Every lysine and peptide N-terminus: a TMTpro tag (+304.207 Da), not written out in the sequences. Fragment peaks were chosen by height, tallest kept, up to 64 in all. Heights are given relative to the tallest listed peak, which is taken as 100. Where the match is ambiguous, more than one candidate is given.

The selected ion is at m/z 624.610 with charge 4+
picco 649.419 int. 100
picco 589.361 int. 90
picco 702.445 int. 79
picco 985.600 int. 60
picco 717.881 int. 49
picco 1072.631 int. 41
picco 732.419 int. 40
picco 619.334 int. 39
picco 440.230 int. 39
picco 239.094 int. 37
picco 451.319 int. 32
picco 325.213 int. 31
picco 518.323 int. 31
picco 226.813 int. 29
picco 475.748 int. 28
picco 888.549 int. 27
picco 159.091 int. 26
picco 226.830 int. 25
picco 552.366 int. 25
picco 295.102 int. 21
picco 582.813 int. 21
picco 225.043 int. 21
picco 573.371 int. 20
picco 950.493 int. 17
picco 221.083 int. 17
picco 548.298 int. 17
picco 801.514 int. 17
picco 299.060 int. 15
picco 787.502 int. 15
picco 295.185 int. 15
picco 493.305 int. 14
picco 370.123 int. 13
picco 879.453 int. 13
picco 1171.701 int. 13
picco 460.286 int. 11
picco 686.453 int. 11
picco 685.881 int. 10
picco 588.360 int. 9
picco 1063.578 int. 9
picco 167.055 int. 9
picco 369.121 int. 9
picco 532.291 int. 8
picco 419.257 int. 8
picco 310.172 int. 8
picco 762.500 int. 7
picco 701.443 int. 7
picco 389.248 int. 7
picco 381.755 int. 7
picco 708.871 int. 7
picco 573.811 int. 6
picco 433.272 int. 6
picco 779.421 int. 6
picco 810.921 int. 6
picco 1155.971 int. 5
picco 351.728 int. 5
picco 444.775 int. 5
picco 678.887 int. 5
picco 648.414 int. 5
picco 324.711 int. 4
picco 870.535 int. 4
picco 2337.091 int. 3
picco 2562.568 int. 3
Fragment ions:
451.32	y1
552.37	y2
649.42	y3
325.21	y3^2+
762.50	y4
381.76	y4^2+
433.27	b1
548.30	b2
619.33	b3
732.42	b4
879.45	b5
950.49	b6
1063.58	b7
159.09	Imm-W
Best candidate: QDALM[Oxidation]ALTGNVWLIPTK [0.99]
Chemical formula: C101[13C]14H189N23[15N]4O31S
Protein match: NADH dehydrogenase I chain G (nuoG, Q6MIR8)
Residues: 408-424
Precursor neutral mass: 2494.411 Da
Likely also present: NVAIVSPTTLLATLR, 3+, precursor 625.05. Ions: y3 389.25, y4 460.29, b2 518.32, y5 573.37, b3 589.36, y6 686.45, b4 702.45, y7 787.50, b5 801.51, b6 888.55, b7 985.60, y10 1072.63, y11 1171.70

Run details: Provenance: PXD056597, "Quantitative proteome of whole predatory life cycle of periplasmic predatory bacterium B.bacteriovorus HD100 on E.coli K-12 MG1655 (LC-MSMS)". Sample: Bdellovibrio bacteriovorus HD100. Recorded for this sample: strain: HD100 and K-12 MG1655; material: cell pellet; genotype: wild type; medium: Ca/HEPES buffer. Protease used: trypsin. Which instrument? Orbitrap Fusion Lumos.